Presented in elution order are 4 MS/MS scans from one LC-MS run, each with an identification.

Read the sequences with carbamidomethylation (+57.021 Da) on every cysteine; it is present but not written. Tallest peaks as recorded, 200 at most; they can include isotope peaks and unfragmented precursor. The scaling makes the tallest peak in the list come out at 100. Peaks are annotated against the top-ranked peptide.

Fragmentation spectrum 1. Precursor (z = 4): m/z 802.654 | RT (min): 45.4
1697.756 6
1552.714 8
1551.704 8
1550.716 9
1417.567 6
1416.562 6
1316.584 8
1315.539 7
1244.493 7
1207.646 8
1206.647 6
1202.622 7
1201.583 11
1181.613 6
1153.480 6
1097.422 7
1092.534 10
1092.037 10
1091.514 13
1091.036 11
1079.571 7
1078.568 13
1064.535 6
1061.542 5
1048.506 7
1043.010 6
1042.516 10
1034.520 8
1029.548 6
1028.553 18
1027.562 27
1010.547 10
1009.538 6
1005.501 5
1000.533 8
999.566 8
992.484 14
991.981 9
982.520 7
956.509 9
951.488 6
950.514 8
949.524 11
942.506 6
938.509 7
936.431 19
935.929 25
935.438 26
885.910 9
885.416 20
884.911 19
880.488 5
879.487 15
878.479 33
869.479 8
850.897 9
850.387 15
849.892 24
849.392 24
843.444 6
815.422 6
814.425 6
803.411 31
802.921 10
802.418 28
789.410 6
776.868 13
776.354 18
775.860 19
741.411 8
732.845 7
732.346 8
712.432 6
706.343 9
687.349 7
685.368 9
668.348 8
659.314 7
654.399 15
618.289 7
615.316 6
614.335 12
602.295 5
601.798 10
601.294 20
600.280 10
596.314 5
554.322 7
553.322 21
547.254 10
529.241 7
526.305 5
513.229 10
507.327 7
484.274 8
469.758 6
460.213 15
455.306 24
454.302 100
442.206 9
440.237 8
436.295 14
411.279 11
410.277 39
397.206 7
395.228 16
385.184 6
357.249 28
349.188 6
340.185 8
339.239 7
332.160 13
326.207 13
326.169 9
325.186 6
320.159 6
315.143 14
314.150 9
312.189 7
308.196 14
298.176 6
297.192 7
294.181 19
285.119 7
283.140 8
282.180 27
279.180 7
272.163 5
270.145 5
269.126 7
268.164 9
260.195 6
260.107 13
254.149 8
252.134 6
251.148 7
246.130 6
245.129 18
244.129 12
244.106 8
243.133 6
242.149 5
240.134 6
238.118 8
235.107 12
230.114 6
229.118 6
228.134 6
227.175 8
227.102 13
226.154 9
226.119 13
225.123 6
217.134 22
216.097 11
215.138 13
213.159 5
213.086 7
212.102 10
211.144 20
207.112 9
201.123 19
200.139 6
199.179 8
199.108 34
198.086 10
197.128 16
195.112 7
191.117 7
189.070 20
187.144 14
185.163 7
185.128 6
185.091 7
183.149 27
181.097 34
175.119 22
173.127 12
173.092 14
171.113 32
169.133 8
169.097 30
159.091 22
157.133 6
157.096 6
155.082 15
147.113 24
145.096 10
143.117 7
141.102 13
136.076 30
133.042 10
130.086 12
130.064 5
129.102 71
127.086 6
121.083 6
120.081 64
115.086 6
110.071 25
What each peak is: 147.113 is y1 +K, 260.195 is y2 +L, 357.249 is y3 +P, 454.302 is y4 +P, 614.335 is y5 +C, 685.368 is y6 +A, 814.425 is y7 +E, 1201.583 is y10 +CAR, 601.294 is y10(2+), 732.346 is y12(2+) +FD, 1550.716 is y13 +S, 775.860 is y13(2+), 1697.756 is y14 +F, 849.392 is y14(2+), 884.911 is y15(2+) +A, 935.438 is y16(2+) +T, 991.981 is y17(2+) +L, 1042.516 is y18(2+) +T, 1091.036 is y19(2+) +P, 226.154 is b2 +KP, 297.192 is b3 +A, 410.277 is b4 +L, 507.327 is b5 +P, 654.399 is b6 +F, 869.479 is b8 +SQ, 956.509 is b9 +S, 1027.562 is b10 +A, 129.102 is y1-18, 130.086 is y1-17, 339.239 is y3-18, 436.295 is y4-18, 668.348 is y6-17, 279.180 is b3-18, 197.128 is b4-17(2+), 938.509 is b9-18, 469.758 is b9-18(2+), 1009.538 is b10-18, 1010.547 is b10-17, 1207.646 is b12-18, 999.566 is a10, 252.134 is internal APT-18, 270.145 is internal APT, 282.180 is internal PAL, 294.181 is internal PTL-18, 308.196 is internal PPL, 312.189 is internal PTL, 314.150 is internal PFS-18, 320.159 is internal TAF, 332.160 is internal PFS, 484.274 is internal PTLTA, 526.305 is internal PALPF, 547.254 is internal PFSQS, 618.289 is internal PFSQSA, 120.081 is imm F, 133.042 is imm C(cam), 121.083 is imm F M+1, 411.279 is b4 M+1, 455.306 is y4 M+1, 601.798 is y10(2+) M+1, 602.295 is y10(2+) M+2, 732.845 is y12(2+) M+1, 776.354 is y13(2+) M+1, 849.892 is y14(2+) M+1, 850.387 is y14(2+) M+2, 885.416 is y15(2+) M+1, 885.910 is y15(2+) M+2, 992.484 is y17(2+) M+1, 1043.010 is y18(2+) M+1
Possible sequences:
1. KPALPFSQSAPTLTAFSFDCAREACPPLK (prob. 0.99)
Order taken from the database: K1-P2, S7-Q8, F18-D19, C20-R22

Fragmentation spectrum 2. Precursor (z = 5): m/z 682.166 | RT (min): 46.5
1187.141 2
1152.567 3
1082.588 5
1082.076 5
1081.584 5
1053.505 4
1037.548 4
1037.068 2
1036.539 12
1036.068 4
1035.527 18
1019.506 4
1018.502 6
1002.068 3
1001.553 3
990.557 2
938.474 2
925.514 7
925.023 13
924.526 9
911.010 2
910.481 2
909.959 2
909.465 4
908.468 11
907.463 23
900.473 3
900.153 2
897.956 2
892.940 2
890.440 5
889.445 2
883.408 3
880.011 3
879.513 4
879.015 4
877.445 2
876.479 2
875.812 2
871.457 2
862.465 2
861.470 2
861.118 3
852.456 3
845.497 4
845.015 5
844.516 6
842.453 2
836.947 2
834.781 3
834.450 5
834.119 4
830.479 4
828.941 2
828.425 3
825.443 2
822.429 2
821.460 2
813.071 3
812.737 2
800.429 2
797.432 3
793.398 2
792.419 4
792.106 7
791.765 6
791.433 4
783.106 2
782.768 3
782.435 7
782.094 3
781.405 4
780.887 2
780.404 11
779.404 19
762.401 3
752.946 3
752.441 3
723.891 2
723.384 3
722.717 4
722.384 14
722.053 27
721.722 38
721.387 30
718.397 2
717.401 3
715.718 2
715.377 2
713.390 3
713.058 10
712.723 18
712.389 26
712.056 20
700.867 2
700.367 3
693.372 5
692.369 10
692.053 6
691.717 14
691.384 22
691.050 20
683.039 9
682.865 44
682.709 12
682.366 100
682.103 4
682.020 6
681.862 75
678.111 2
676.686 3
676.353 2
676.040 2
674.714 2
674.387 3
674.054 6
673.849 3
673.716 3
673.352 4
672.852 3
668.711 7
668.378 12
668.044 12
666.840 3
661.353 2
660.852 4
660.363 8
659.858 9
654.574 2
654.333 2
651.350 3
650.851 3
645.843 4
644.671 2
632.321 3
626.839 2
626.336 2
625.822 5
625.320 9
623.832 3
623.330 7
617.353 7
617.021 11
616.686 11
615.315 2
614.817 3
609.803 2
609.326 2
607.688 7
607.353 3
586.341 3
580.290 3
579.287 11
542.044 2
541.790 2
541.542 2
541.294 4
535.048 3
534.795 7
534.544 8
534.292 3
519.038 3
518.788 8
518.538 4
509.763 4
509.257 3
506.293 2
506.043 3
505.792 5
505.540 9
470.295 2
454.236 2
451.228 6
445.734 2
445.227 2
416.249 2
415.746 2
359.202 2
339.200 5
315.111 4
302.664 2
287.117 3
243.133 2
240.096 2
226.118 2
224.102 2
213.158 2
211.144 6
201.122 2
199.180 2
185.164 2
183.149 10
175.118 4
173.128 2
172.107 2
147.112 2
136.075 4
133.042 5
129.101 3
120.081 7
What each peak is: 175.118 is y1 +R, 451.228 is y3 +FE, 579.287 is y4 +Q, 692.369 is y5 +L, 779.404 is y6 +S, 907.463 is y7 +Q, 454.236 is y7(2+), 1035.527 is y8 +Q, 623.330 is y10(2+) +PL, 226.118 is b2 +PQ, 302.664 is b5(2+) +QHL, 717.401 is b6 +L, 359.202 is b6(2+), 830.479 is b7 +L, 415.746 is b7(2+), 752.441 is b13(2+), 844.516 is b15(2+) +AL, 924.526 is b16(2+) +C, 616.686 is b16(3+), 1001.553 is b18(2+) +PG, 668.044 is b18(3+), 1081.584 is b19(2+) +C, 721.387 is b19(3+), 791.433 is b21(3+) +PL, 834.119 is b22(3+) +Q, 889.445 is y7-18, 890.440 is y7-17, 445.227 is y7-18(2+), 1018.502 is y8-17, 509.257 is y8-18(2+), 614.817 is y10-17(2+), 700.367 is b6-17, 852.456 is precursor(4+), 173.128 is internal SL-28, 183.149 is internal LP-28, 201.122 is internal SL, 211.144 is internal LP, 315.111 is internal CPG, 339.200 is internal PLQ, 120.081 is imm F, 133.042 is imm C(cam), 509.763 is y8-18(2+) M+1, 580.290 is y4 M+1, 615.315 is y10-17(2+) M+1, 617.021 is b16(3+) M+1, 617.353 is b16(3+) M+2, 623.832 is y10(2+) M+1, 668.378 is b18(3+) M+1, 668.711 is b18(3+) M+2, 693.372 is y5 M+1, 721.722 is b19(3+) M+1, 722.053 is b19(3+) M+2, 722.384 is b19(3+) M+3, 752.946 is b13(2+) M+1, 780.404 is y6 M+1, 781.405 is y6 M+2, 791.765 is b21(3+) M+1, 792.106 is b21(3+) M+2, 834.450 is b22(3+) M+1, 834.781 is b22(3+) M+2, 845.015 is b15(2+) M+1, 908.468 is y7 M+1, 909.465 is y7 M+2, 925.023 is b16(2+) M+1, 1019.506 is y8-17 M+1, 1036.539 is y8 M+1, 1037.548 is y8 M+2, 1082.076 is b19(2+) M+1
Possible sequences:
1. PQQHLLLPLGRLHALCPGCPLQQSLQFER (prob. 0.99)
Order taken from the database: P1-Q2, Q3-L5, P8-H13, A14-L15, P17-G18, P20-L21, F27-E28

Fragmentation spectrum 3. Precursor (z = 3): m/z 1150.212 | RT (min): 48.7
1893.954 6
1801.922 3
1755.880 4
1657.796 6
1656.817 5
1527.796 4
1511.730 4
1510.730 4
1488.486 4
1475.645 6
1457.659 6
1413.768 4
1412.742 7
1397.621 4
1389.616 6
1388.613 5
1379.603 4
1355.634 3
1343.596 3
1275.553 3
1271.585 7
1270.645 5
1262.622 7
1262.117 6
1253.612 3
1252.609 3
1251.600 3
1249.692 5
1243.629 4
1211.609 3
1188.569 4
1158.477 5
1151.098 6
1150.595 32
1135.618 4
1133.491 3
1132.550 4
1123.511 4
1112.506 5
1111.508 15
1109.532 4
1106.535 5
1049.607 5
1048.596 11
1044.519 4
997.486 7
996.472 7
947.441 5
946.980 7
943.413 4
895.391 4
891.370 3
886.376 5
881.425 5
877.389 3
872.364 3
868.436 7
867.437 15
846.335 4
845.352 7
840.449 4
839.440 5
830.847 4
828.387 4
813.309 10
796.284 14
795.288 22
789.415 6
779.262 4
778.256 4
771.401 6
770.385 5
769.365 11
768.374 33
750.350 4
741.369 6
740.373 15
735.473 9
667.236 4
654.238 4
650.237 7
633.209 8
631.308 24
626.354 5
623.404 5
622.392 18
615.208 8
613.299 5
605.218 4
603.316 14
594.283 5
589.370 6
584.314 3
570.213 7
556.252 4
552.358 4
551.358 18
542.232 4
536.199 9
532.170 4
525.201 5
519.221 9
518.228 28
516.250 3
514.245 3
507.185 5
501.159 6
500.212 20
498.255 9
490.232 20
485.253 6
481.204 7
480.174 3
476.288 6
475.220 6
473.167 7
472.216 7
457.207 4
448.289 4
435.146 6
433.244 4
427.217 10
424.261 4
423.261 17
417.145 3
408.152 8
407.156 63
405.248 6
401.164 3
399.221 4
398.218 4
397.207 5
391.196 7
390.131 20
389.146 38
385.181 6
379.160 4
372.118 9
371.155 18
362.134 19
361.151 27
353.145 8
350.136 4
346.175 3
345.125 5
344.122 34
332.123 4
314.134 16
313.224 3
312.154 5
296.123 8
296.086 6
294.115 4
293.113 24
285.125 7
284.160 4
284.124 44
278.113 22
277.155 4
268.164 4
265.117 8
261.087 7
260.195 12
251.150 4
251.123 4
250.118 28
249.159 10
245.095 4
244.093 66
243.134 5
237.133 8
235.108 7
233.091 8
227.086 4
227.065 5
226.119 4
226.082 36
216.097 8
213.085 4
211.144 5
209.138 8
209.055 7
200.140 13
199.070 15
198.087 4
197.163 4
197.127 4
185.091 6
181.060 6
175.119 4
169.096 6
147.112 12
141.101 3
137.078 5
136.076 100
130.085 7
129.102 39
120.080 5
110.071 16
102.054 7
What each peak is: 147.112 is y1 +K, 260.195 is y2 +L, 423.261 is y3 +Y, 551.358 is y4 +K, 622.392 is y5 +A, 735.473 is y6 +L, 476.288 is y8(2+) +SE, 1048.596 is y9 +P, 1135.618 is y10 +S, 1249.692 is y11 +N, 1412.742 is y12 +Y, 1527.796 is y13 +D, 1656.817 is y14 +E, 1755.880 is y15 +V, 946.980 is y16(2+) +H, 1262.117 is y22(2+), 244.093 is b2 +EN, 407.156 is b3 +Y, 536.199 is b4 +E, 650.237 is b5 +N, 813.309 is b6 +Y, 129.102 is y1-18, 130.085 is y1-17, 405.248 is y3-18, 1510.730 is y13-17, 1253.612 is y22-17(2+), 226.082 is b2-18, 227.065 is b2-17, 389.146 is b3-18, 390.131 is b3-17, 633.209 is b5-17, 795.288 is b6-18, 102.054 is a1, 216.097 is a2, 379.160 is a3, 284.124 is internal PAD, 296.123 is internal PSE-18, 313.224 is internal LAK, 314.134 is internal PSE, 332.123 is internal DSF-18, 350.136 is internal DSF, 371.155 is internal PADS, 391.196 is internal NYI, 397.207 is internal IPAD, 398.218 is internal FIH, 401.164 is internal SPSE, 427.217 is internal PSEL, 480.174 is internal DYNS, 481.204 is internal HVED, 485.253 is internal SFIH, 498.255 is internal PSELA, 518.228 is internal PADSF, 626.354 is internal PSELAK, 631.308 is internal PADSFI, 110.071 is imm H, 120.080 is imm F, 136.076 is imm Y, 137.078 is imm Y M+1, 227.086 is b2-18 M+1, 245.095 is b2 M+1, 285.125 is internal PAD M+1, 424.261 is y3 M+1, 552.358 is y4 M+1, 1049.607 is y9 M+1, 1262.622 is y22(2+) M+1, 1511.730 is y13-17 M+1
Possible sequences:
1. ENYENYIPADSFIHVEDYNSPSELAKYLK (prob. 0.99)
Order taken from the database: E1-N2, P8-I13, S22-E23

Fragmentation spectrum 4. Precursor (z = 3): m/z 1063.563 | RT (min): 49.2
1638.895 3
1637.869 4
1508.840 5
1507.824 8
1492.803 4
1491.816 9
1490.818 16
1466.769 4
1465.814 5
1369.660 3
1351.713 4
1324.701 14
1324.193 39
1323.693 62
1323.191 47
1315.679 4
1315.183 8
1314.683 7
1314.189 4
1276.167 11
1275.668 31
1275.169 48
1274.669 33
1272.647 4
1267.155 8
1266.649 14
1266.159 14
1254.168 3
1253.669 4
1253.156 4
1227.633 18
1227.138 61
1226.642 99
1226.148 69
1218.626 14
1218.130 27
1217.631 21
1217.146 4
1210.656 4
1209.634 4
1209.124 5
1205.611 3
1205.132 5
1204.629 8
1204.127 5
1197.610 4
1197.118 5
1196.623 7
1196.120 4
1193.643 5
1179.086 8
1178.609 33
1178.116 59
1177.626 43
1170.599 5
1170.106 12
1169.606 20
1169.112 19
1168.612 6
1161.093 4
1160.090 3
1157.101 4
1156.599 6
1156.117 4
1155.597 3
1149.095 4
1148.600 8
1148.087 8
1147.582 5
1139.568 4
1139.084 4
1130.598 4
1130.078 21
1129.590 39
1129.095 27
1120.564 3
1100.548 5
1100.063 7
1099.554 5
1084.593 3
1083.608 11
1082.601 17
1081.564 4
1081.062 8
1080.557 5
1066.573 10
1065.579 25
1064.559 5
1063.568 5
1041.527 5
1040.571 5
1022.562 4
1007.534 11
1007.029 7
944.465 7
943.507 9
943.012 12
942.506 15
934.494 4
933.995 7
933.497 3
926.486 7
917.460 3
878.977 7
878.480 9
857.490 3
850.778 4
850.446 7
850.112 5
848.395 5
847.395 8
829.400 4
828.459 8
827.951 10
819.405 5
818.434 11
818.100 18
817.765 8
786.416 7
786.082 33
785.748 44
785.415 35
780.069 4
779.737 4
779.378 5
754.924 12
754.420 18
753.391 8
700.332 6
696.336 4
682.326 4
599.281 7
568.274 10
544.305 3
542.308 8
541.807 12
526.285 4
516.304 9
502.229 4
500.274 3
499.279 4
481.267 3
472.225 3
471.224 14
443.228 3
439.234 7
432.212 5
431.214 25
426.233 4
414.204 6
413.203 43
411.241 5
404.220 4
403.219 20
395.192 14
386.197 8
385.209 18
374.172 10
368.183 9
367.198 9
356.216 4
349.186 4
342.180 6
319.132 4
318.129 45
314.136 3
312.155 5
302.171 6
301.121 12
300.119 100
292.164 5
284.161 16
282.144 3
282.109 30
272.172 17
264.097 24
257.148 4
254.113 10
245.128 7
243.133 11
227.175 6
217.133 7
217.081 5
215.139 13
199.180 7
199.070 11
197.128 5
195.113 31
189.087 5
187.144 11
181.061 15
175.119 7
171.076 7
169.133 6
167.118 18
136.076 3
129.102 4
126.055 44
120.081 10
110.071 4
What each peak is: 175.119 is y1 +R, 272.172 is y2 +P, 857.490 is y7, 1082.601 is y10 +PGA, 541.807 is y10(2+), 1210.656 is y11 +Q, 1507.824 is y14 +PSL, 754.420 is y14(2+), 827.951 is y15(2+) +F, 878.480 is y16(2+) +T, 942.506 is y17(2+) +Q, 1007.029 is y18(2+) +E, 1080.557 is y19(2+) +F, 1129.095 is y20(2+) +P, 1177.626 is y21(2+) +P, 1226.148 is y22(2+) +P, 1274.669 is y23(2+) +P, 1323.191 is y24(2+) +P, 217.081 is b2 +ES, 318.129 is b3 +T, 431.214 is b4 +L, 544.305 is b5 +I, 411.241 is y3-17, 1065.579 is y10-17, 1193.643 is y11-17, 1490.818 is y14-17, 1637.869 is y15-17, 933.497 is y17-18(2+), 933.995 is y17-17(2+), 1120.564 is y20-17(2+), 1168.612 is y21-18(2+), 1169.112 is y21-17(2+), 1217.146 is y22-18(2+), 1217.631 is y22-17(2+), 1266.159 is y23-17(2+), 1314.189 is y24-18(2+), 199.070 is b2-18, 300.119 is b3-18, 413.203 is b4-18, 526.285 is b5-18, 189.087 is a2, 403.219 is a4, 516.304 is a5, 1063.568 is precursor(3+), 167.118 is internal PP-28, 187.144 is internal TL-28, 195.113 is internal PP, 197.128 is internal TL-18, 199.180 is internal LI-28, 215.139 is internal TL, 217.133 is internal PF-28, 227.175 is internal LI, 245.128 is internal PF, 284.161 is internal STL-18, 292.164 is internal PPP, 302.171 is internal STL, 342.180 is internal PPF, 374.172 is internal PFE, 426.233 is internal PSLQ, 439.234 is internal PPPF, 471.224 is internal PPFE, 502.229 is internal PFEQ, 568.274 is internal PPPFE, 599.281 is internal PPFEQ, 696.336 is internal PPPFEQ, 700.332 is internal PPFEQT, 120.081 is imm F, 301.121 is b3-18 M+1, 319.132 is b3 M+1, 404.220 is a4 M+1, 414.204 is b4-18 M+1, 472.225 is internal PPFE M+1, 542.308 is y10(2+) M+1, 754.924 is y14(2+) M+1, 828.459 is y15(2+) M+1, 878.977 is y16(2+) M+1, 934.494 is y17-17(2+) M+1, 943.012 is y17(2+) M+1, 943.507 is y17(2+) M+2, 1007.534 is y18(2+) M+1, 1066.573 is y10-17 M+1, 1081.062 is y19(2+) M+1, 1081.564 is y19(2+) M+2, 1083.608 is y10 M+1, 1129.590 is y20(2+) M+1, 1169.606 is y21-17(2+) M+1, 1170.106 is y21-17(2+) M+2, 1170.599 is y21-17(2+) M+3, 1218.130 is y22-17(2+) M+1, 1218.626 is y22-17(2+) M+2, 1226.642 is y22(2+) M+1, 1227.138 is y22(2+) M+2, 1227.633 is y22(2+) M+3, 1275.169 is y23(2+) M+1, 1275.668 is y23(2+) M+2, 1276.167 is y23(2+) M+3, 1314.683 is y24-18(2+) M+1, 1315.183 is y24-18(2+) M+2, 1315.679 is y24-18(2+) M+3, 1323.693 is y24(2+) M+1, 1324.193 is y24(2+) M+2, 1324.701 is y24(2+) M+3, 1491.816 is y14-17 M+1, 1508.840 is y14 M+1
Possible sequences:
1. ESTLIPPPPPFEQTFPSLQPGASTLQRPR (prob. 0.99)
Order taken from the database: E1-S2, P16-L18, P20-A22, S23-R27

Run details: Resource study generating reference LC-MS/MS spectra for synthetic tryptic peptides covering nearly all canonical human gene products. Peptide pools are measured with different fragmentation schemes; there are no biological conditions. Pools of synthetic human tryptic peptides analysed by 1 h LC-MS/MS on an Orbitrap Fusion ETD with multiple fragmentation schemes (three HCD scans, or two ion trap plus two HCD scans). These are HCD spectra. These are synthetic peptides, not a digest.